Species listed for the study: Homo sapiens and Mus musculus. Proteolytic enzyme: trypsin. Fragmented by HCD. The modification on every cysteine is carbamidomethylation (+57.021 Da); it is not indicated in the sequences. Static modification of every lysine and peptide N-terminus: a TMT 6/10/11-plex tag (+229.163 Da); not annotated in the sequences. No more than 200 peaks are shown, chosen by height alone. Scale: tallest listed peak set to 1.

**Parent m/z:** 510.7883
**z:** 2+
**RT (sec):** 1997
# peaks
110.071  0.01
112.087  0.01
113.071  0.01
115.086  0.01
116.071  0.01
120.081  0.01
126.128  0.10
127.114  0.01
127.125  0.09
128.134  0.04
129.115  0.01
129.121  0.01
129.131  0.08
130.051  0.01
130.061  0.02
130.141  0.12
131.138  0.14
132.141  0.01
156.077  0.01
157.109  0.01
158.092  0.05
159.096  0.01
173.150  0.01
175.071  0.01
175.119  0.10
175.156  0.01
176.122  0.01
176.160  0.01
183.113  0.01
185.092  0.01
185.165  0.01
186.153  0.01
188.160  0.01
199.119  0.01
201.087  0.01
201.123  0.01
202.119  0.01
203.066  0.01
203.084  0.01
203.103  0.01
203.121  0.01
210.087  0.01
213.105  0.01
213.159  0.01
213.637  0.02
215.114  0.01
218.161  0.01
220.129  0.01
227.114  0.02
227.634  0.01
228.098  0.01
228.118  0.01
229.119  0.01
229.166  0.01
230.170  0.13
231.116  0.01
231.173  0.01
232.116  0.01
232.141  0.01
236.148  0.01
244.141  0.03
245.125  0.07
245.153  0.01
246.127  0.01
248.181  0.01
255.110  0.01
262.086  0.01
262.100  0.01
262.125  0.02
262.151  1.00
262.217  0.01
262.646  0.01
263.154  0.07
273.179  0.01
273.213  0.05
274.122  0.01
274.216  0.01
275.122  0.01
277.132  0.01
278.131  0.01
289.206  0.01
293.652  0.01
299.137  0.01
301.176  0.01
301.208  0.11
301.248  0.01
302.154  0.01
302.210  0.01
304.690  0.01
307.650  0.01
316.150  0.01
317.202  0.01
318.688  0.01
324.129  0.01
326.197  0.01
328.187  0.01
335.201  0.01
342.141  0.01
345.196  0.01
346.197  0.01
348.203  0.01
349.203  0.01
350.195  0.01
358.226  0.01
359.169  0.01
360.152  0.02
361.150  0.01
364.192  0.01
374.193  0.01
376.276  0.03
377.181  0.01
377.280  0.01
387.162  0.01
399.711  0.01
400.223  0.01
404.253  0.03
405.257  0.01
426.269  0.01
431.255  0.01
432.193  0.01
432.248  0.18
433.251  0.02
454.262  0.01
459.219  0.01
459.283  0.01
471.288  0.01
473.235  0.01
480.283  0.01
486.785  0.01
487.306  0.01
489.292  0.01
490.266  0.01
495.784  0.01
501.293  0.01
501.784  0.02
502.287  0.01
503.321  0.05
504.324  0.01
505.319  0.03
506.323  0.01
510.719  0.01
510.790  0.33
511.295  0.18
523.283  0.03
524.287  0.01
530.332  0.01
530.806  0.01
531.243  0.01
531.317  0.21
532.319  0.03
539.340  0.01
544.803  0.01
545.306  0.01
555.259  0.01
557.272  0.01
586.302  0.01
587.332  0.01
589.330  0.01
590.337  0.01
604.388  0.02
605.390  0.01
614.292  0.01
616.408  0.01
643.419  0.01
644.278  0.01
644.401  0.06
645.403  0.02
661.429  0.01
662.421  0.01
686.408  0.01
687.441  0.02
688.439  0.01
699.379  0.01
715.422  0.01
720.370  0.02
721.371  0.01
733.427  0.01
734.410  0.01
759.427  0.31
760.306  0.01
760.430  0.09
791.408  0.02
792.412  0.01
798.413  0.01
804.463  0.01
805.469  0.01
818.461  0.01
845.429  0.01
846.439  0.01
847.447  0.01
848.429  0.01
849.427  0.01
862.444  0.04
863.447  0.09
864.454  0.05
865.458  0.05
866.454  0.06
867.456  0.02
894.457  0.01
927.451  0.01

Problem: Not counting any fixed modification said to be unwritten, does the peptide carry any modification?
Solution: None to report.

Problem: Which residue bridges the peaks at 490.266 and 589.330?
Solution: Gap: 99.064 | Match: valine (V) | Residue mass: 99.068

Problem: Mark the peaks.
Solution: 175.119 y1 +R, 262.151 y2 +S, 377.181 y3 +D, 490.266 y4 +I, 589.330 y5 +V, 720.370 y6 +M, 301.208 b1 +A, 432.248 b2 +M, 531.317 b3 +V, 644.401 b4 +I, 759.427 b5 +D, 157.109 y1-H2O, 158.092 y1-NH3, 244.141 y2-H2O, 245.125 y2-NH3, 359.169 y3-H2O, 360.152 y3-NH3, 473.235 y4-NH3, 273.213 a1, 404.253 a2, 503.321 a3, 616.408 a4, 501.784 precursor-H2O++, 510.790 precursor++, 175.071 int DS-CO, 185.165 int VI-CO, 201.123 int ID-CO, 203.066 int DS, 203.121 int MV-CO, 213.159 int VI, 229.119 int ID, 231.116 int MV, 316.150 int IDS, 328.187 int VID, 112.087 Imm-R-NH3, 129.115 Imm-R, 230.170 cleaved tag, 126.128 reporter ion, 127.125 reporter ion, 128.134 reporter ion, 129.131 reporter ion, 130.141 reporter ion, 131.138 reporter ion, 132.141 reporter ion isotope, 159.096 y1-NH3 isotope, 176.122 y1 isotope, 231.173 cleaved tag isotope, 246.127 y2-NH3 isotope, 263.154 y2 isotope, 274.216 a1 isotope, 302.210 b1 isotope, 405.257 a2 isotope, 433.251 b2 isotope, 502.287 precursor-H2O++ isotope, 504.324 a3 isotope, 511.295 precursor++ isotope, 532.319 b3 isotope, 590.337 y5 isotope, 645.403 b4 isotope, 721.371 y6 isotope, 760.430 b5 isotope

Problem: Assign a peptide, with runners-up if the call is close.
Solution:
* AMVIDSR (high)

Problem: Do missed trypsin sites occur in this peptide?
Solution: It has none.

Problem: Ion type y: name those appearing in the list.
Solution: y1, y2, y3, y4, y5 and y6.

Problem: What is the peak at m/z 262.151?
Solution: The signal at m/z 262.151 corresponds to y2, namely the last 2 residues (SR), charge 1+.

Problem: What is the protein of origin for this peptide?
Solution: Sorting and assembly machinery component 50 homolog (SAMM50, Q9Y512, Homo sapiens), residues 261 to 267 (shared; other genes: 1).